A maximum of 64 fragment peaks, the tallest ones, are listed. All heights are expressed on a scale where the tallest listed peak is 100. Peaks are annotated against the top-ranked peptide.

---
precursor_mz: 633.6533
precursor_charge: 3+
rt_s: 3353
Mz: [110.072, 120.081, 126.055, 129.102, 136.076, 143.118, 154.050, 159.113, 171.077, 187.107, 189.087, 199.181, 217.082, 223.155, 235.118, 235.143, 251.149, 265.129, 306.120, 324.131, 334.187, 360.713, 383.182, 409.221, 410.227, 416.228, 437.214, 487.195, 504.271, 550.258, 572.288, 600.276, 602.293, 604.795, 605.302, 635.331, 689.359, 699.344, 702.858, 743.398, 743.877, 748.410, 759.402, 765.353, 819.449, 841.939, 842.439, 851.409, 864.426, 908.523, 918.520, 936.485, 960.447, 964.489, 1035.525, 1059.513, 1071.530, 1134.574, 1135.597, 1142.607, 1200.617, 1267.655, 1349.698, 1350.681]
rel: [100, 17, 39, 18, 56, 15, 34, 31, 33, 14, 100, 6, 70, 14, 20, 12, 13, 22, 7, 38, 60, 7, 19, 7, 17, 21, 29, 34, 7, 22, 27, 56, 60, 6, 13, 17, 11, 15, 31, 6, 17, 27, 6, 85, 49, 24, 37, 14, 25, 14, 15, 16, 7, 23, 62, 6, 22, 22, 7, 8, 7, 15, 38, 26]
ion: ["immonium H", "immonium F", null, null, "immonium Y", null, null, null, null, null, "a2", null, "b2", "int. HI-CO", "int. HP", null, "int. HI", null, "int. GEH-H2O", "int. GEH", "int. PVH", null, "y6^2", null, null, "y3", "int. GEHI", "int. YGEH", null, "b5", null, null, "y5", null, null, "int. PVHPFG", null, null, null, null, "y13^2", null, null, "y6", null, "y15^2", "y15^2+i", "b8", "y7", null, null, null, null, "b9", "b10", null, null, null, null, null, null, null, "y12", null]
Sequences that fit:
1. SEPVHPFGLAVYGEHIF (99%)
PTMs: none
Calculated monoisotopic mass: 1897.9363 Da
Precursor mass error: +0.9 ppm
Matched intensity: 60%
Protein: Prolow-density lipoprotein receptor-related protein 1 (LRP1, Q07954)
Observed mass: 1897.938 Da
Stretches of unproven order: S1-E2, P3-V4, P6-G8, G13-E14, H15-F17

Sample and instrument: The sample was prepared from Homo sapiens. Frag. method: HCD.